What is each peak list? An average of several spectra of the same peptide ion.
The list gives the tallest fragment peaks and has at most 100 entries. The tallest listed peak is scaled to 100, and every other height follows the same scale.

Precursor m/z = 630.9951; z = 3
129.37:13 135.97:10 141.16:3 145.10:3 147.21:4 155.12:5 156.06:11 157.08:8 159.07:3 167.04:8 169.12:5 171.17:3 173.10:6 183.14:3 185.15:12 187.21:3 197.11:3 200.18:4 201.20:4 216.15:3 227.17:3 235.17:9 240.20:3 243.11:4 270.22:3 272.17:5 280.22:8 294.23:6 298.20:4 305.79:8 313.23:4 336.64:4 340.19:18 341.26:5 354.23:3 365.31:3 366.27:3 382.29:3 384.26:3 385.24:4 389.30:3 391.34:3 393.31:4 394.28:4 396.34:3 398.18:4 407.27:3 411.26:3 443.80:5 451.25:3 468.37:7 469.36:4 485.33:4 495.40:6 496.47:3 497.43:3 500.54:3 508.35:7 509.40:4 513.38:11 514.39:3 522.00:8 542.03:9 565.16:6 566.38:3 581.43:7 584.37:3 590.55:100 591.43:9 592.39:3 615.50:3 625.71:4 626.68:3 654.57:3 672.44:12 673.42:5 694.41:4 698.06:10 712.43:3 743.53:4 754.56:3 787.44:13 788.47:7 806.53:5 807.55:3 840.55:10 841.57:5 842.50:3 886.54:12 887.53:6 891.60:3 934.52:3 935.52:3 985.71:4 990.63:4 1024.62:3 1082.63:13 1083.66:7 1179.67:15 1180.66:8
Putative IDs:
* GAAPSISGAPPVVN[Deamidated]GFKPSH | 0.99
Theoretical neutral mass: 1889.9636 Da; Bonds covered: 13 of 19; Stretches of unproven order: G1-A3, P4-S5, G8-A9, P11-V12, G15-F16
Labelled peaks: {"156.06": "y1", "200.18": "b3", "243.11": "y2", "280.22": "b4-NH3", "340.19": "y3", "384.26": "b5", "451.25": "y4-NH3", "468.37": "y4", "542.03": "y10(2+)", "584.37": "b7", "590.55": "y11(2+)", "672.44": "y6", "673.42": "y6 M+1", "694.41": "b9-H2O", "698.06": "y14(2+)", "787.44": "y7", "788.47": "y7 M+1", "886.54": "y8", "887.53": "y8 M+1", "1082.63": "y10", "1083.66": "y10 M+1", "1179.67": "y11", "1180.66": "y11 M+1"}

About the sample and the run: The sample material stems from Zea mays. The technique used to fragment the peptides was HCD. The fragment scans are low resolution (about ±0.5 m/z).